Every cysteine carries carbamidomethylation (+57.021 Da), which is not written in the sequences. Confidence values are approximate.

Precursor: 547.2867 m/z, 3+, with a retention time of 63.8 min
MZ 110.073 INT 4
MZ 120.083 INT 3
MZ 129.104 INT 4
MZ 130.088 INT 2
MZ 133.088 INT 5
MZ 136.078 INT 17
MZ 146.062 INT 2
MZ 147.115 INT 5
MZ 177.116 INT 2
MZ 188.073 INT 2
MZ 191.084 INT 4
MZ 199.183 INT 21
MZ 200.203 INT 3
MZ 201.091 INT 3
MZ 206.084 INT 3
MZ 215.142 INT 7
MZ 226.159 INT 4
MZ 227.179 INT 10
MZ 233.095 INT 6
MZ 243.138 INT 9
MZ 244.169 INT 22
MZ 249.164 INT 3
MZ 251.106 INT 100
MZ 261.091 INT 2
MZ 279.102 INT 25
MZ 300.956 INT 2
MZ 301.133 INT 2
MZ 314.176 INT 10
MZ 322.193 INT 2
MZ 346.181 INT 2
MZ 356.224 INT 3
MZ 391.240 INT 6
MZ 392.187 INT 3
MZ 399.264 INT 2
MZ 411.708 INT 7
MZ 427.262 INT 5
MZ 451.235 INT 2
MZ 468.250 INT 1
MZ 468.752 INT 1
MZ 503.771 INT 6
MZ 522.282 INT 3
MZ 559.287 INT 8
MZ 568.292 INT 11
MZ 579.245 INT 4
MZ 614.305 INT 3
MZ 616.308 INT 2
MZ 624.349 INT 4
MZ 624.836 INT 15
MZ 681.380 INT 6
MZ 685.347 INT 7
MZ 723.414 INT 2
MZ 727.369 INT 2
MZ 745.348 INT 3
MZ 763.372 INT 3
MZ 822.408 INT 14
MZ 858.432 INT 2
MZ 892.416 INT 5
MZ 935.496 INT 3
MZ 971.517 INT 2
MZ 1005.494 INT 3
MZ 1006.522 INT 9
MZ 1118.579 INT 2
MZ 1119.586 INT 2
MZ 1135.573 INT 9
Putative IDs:
#1 DYIIEAIHYMFPK - firm
Chemical formula: C79H114N16O20S; Precursor error: +16.2 ppm; Share of listed intensity explained: 83%; Cleavages seen: 11 of 12; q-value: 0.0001; Order not shown by the fragments: D1-Y2
Fragment annotation:
mz,ion
147.115,y1+ +K
244.169,y2+ +P
391.240,y3+ +F
522.282,y4+ +M
685.347,y5+ +Y
822.408,y6+ +H
411.708,y6++
935.496,y7+ +I
468.250,y7++
503.771,y8++ +A
1135.573,y9+ +E
568.292,y9++
624.836,y10++ +I
681.380,y11++ +I
279.102,b2+ +DY
392.187,b3+ +I
129.104,y1-H2O+
130.088,y1-NH3+
226.159,y2-H2O+
559.287,y9-H2O++
261.091,b2-H2O+
616.308,b5-H2O+
251.106,a2+
199.183,II-CO internal
201.091,EA internal
215.142,IE-CO internal
227.179,II internal
243.138,IE internal
301.133,HY internal
314.176,IEA internal
322.193,AIH internal
356.224,IIE internal
427.262,IIEA internal
451.235,EAIH internal
579.245,HYMF internal
110.073,immonium H
120.083,immonium F
136.078,immonium Y
468.752,y7++ 13C

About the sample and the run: Sample conditions: material: bacterial cells; medium: meat simulation medium; time: exponential growth phase. Proteins were subjected to digestion with trypsin. Peptides were fragmented with HCD and the spectra were recorded on Q Exactive HF-X.